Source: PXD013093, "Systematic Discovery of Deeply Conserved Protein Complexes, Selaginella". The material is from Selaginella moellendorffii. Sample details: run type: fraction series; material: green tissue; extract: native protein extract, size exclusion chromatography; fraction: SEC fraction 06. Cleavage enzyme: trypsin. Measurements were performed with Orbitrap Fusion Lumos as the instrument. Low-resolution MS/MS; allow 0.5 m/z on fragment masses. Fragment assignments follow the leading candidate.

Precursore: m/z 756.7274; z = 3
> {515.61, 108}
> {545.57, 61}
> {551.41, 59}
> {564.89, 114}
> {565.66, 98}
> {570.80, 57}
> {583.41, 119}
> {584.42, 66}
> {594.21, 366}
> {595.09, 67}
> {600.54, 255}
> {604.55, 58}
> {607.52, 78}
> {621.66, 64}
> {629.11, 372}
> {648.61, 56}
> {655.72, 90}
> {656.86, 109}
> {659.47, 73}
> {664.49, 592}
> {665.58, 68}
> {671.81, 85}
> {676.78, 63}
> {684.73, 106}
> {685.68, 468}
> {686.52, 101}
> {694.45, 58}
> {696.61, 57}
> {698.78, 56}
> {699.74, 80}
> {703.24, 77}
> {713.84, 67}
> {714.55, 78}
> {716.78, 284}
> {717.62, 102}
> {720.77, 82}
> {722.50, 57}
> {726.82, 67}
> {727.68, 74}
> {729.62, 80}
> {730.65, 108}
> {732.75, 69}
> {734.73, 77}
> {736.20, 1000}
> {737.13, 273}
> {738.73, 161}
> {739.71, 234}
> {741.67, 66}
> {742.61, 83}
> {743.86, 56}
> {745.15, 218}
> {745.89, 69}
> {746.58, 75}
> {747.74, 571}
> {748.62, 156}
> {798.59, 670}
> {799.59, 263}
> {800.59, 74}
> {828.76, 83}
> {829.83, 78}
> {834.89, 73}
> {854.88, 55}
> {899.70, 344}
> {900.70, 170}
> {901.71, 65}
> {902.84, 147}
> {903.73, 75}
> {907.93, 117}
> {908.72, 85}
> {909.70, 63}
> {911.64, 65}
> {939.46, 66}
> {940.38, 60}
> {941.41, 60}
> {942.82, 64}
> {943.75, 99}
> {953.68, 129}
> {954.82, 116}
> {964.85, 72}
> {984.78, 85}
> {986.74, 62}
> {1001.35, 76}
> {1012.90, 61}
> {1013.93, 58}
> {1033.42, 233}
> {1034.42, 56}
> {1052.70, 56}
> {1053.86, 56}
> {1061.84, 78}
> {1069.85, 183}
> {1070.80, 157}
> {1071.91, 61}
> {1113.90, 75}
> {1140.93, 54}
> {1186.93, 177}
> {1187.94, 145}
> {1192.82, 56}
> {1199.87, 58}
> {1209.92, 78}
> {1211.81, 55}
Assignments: y6 (600.54) | y8 (798.59) | y9 (899.70) | y11 (1069.85) | y12 (1140.93) | b9²⁺ (515.61) | b10²⁺ (564.89) | b11 (1199.87) | b12²⁺ (629.11) | b13²⁺ (685.68) | b14²⁺ (736.20) | b20²⁺ (1033.42) | y8 M+1 (799.59) | y9 M+1 (900.70) | y11 M+1 (1070.80)
Assignment: NHPDGFYVVVAGITPTPLGEGK, 99%
Mods: none | Elemental formula: C104H158N26O31 | Monoisotopic mass: 2267.1586 Da | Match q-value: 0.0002 | Protein: formate--tetrahydrofolate ligase (SELMODRAFT_411965, D8RJL4) | Organism: Selaginella moellendorffii